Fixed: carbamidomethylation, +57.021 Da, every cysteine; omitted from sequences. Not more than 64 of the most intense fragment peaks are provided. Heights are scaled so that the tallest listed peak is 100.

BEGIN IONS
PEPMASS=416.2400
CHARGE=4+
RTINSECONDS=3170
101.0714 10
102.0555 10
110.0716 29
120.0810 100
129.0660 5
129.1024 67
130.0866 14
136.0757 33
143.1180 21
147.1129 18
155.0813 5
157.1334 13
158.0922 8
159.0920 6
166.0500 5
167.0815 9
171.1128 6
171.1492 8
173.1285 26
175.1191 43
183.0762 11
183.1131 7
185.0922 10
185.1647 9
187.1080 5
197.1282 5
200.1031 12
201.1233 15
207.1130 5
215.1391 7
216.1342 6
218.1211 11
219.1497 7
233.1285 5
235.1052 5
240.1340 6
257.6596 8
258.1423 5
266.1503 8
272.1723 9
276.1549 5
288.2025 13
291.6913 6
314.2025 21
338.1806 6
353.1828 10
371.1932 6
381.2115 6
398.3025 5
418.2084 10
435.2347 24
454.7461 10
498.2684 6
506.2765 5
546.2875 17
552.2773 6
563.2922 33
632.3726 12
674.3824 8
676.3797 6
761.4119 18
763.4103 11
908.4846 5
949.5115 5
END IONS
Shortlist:
1) HKLYLVFSKEELR, 98%
Chemical formula: C78H124N20O20; Calculated monoisotopic mass: 1660.9301 Da; Precursor mass error: +0.5 ppm; Share of listed intensity explained: 36%; Cleavages seen: 6 of 12; Organism: Homo sapiens; Neutral mass: 1660.931 Da; Order not shown by the fragments: H1-V6
What each peak is: [(102.0555, "immonium E"), (110.0716, "immonium H"), (120.0810, "immonium F"), (136.0757, "immonium Y"), (158.0922, "y1-NH3"), (175.1191, "y1"), (288.2025, "y2"), (381.2115, "y6 2+"), (454.7461, "y7 2+"), (546.2875, "y4"), (674.3824, "y5"), (761.4119, "y6"), (908.4846, "y7")]

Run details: The sample was obtained from Homo sapiens. Sample conditions: material: peripheral blood mononuclear cells; treatment: untreated control; extract: nuclear proteins; method: Q Exactive LC-MS/MS. The proteins had been digested by trypsin. The method of fragmentation was HCD.